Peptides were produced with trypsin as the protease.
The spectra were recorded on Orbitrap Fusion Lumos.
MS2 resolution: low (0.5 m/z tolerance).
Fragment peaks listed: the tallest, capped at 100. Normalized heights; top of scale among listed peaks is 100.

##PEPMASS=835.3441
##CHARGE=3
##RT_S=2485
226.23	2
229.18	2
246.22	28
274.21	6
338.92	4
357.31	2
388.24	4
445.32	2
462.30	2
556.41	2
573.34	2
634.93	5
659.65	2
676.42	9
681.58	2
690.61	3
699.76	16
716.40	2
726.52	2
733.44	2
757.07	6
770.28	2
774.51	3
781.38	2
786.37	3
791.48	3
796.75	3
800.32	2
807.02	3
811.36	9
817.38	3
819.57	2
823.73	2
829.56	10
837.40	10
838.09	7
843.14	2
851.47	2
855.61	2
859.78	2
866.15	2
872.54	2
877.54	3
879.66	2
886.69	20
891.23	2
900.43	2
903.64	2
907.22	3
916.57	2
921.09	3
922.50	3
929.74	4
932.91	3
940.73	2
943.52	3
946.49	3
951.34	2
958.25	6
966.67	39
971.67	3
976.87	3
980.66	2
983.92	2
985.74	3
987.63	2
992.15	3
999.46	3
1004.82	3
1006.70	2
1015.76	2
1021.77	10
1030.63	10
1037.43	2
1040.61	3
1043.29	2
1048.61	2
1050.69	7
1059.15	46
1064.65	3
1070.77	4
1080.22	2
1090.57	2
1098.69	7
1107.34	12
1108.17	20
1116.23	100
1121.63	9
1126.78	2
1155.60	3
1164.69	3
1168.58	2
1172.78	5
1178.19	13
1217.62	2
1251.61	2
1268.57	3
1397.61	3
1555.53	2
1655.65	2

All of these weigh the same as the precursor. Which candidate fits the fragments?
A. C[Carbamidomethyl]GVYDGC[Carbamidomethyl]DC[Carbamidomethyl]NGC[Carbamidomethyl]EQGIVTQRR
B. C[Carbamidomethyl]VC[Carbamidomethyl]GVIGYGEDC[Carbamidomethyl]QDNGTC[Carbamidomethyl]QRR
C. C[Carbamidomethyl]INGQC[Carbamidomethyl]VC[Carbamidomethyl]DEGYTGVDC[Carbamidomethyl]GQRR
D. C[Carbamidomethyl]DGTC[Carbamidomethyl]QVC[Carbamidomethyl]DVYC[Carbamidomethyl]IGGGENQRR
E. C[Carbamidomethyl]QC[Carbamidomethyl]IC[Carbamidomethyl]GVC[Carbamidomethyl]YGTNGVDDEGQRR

C, namely C[Carbamidomethyl]INGQC[Carbamidomethyl]VC[Carbamidomethyl]DEGYTGVDC[Carbamidomethyl]GQRR. b and y ions matched: 3 for A, 7 for B, 22 for C, 2 for D and 5 for E.

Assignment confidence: firm
Marked peaks:
m/z 676.42: y5
m/z 338.92: y5(2+)
m/z 791.48: y6
m/z 1048.61: y9
m/z 1268.57: y11
m/z 634.93: y11(2+)
m/z 1397.61: y12
m/z 699.76: y12(2+)
m/z 757.07: y13(2+)
m/z 886.69: y15(2+)
m/z 966.67: y16(2+)
m/z 1059.15: y18(2+)
m/z 1116.23: y19(2+)
m/z 1172.78: y20(2+)
m/z 274.21: b2
m/z 388.24: b3
m/z 445.32: b4
m/z 733.44: b6
m/z 1107.34: b9
m/z 1021.77: y17-H2O(2+)
m/z 246.22: a2
m/z 1030.63: y17(2+) or y9-H2O
m/z 829.56: parent-H2O(3+)